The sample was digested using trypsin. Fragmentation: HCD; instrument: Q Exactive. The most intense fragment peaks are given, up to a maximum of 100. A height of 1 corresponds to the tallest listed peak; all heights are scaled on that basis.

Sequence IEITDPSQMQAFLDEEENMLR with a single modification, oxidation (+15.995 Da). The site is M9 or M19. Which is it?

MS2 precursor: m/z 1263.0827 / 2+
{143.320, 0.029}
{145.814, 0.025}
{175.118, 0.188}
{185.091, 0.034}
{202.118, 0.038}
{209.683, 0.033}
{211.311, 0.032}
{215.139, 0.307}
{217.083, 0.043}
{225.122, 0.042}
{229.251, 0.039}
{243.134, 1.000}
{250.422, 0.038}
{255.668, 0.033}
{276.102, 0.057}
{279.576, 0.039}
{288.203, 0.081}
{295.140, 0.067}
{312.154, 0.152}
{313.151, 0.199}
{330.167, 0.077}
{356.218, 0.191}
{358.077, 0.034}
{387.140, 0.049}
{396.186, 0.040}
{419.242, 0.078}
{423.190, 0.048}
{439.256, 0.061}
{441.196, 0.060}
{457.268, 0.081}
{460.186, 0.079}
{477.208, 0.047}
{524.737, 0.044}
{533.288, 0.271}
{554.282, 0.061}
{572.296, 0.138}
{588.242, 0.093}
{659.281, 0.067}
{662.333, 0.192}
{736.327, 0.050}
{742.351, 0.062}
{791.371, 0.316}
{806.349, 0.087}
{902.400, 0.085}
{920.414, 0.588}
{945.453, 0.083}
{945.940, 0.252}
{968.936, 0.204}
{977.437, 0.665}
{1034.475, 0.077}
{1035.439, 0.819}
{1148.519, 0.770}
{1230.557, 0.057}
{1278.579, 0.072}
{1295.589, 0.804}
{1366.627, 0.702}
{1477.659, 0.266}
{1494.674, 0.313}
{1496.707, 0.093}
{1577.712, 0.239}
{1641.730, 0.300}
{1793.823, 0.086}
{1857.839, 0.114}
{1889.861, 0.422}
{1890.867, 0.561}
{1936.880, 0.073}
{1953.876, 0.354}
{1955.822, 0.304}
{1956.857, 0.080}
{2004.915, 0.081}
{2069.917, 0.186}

What is seen for y8 at 1035.439, y9 at 1148.519 and y10 at 1295.589 fits M9 and does not fit M19. Localized to M9: IEITDPSQM[Oxidation]QAFLDEEENMLR.

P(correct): 0.99
Ions assigned: 175.12: y1; 288.20: y2; 419.24: y3; 533.29: y4; 662.33: y5; 791.37: y6; 920.41: y7; 1035.44: y8; 1148.52: y9; 1295.59: y10; 1366.63: y11; 1494.67: y12; 1641.73: y13; 1953.88: y16; 977.44: y16 2+; 243.13: b2; 356.22: b3; 457.27: b4; 572.30: b5; 1230.56: b11; 902.40: y7-H2O; 1278.58: y10-NH3; 1477.66: y12-NH3; 1889.86: y16-CH4SO; 968.94: y16-NH3 2+; 225.12: b2-H2O; 439.26: b4-H2O; 554.28: b5-H2O; 215.14: a2; 185.09: int PS; 217.08: int TD; 276.10: int QM[Oxidation]; 295.14: int PSQ-H2O; 312.15: int ITD-H2O; 313.15: int PSQ; 330.17: int ITD; 460.19: int PSQM[Oxidation]; 588.24: int PSQM[Oxidation]Q; 659.28: int PSQM[Oxidation]QA; 1890.87: y16-CH4SO 13C